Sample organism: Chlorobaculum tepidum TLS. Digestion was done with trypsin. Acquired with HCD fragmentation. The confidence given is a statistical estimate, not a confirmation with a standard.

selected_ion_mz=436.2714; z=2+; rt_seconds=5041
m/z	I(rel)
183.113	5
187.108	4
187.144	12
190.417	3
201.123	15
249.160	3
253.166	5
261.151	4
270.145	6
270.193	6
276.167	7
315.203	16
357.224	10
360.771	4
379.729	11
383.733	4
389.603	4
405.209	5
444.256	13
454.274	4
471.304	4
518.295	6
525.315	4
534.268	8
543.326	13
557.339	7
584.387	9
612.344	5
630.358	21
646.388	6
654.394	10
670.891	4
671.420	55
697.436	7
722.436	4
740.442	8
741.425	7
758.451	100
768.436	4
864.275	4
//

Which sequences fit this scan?
1. LSSLRPAK (0.99)

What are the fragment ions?
183.11 b2-H2O | 201.12 b2 | 270.15 b3-H2O | 270.19 internal LR | 315.20 y3 | 357.22 internal SLR | 379.73 y7²⁺ | 444.26 internal SSLR | 454.27 y4-NH3 | 471.30 y4 | 557.34 b5 | 584.39 y5 | 654.39 b6 | 671.42 y6 | 740.44 y7-H2O | 741.43 y7-NH3 | 758.45 y7

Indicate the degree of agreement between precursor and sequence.
The deviation from the calculated m/z of 436.2716 is -0.5 ppm.

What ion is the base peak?
The peak at m/z 758.451 is y7: the last 7 residues (SSLRPAK), charge 1+.